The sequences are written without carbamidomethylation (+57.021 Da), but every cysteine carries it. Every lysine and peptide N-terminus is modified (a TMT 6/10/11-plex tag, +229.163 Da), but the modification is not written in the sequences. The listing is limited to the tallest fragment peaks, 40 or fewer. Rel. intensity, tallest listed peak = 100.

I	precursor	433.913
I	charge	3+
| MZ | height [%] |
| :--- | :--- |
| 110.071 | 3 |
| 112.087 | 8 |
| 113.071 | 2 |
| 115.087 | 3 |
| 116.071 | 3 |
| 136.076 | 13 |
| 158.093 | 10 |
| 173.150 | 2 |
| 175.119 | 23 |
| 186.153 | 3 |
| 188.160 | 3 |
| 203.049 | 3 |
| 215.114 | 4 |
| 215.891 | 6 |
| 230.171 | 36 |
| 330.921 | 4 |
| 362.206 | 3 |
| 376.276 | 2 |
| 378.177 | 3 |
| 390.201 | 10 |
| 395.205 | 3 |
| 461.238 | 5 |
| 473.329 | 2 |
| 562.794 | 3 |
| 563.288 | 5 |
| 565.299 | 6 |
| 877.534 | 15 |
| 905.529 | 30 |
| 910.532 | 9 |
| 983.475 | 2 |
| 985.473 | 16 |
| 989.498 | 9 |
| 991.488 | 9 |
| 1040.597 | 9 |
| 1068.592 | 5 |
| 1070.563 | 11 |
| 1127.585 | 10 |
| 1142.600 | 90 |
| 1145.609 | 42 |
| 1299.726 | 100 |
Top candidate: CASKYGR
Probability correct: 98%
Other possibilities: none
Modified residues: only the fixed ones; Chemical formula: C50[13C]8H96N14[15N]2O15S; Explained intensity: 54%; Bonds covered: 5 of 6; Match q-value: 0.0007; Observed mass: 1298.717 Da
Peak annotations: 1299.726 -> p; 230.171 -> intact tag; 905.529 -> b4; 175.119 -> y1; 877.534 -> a4; 136.076 -> immonium Y; 158.093 -> y1-NH3; 390.201 -> b1; 910.532 -> y6; 1040.597 -> a5; 112.087 -> immonium R-NH3; 461.238 -> b2; 1068.592 -> b5; 215.114 -> y2-NH3; 362.206 -> a1; 395.205 -> y3; 378.177 -> y3-NH3

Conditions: The sample derives from Homo sapiens. Sample details: strain: iPSC line with NKX2-1 GFP and SFTPC tdTomato reporters; material: iPSC-derived alveolar epithelial type 2 cells; genotype: doxycycline-inducible KRAS G12D in AAVS1; extract: whole proteome; tmt mix: doxycycline vs vehicle. For digestion, trypsin was used. Tandem mass spectra were obtained on Q Exactive HF-X. Processing: isotope clusters collapsed and converted to charge 1; other peaks left as measured.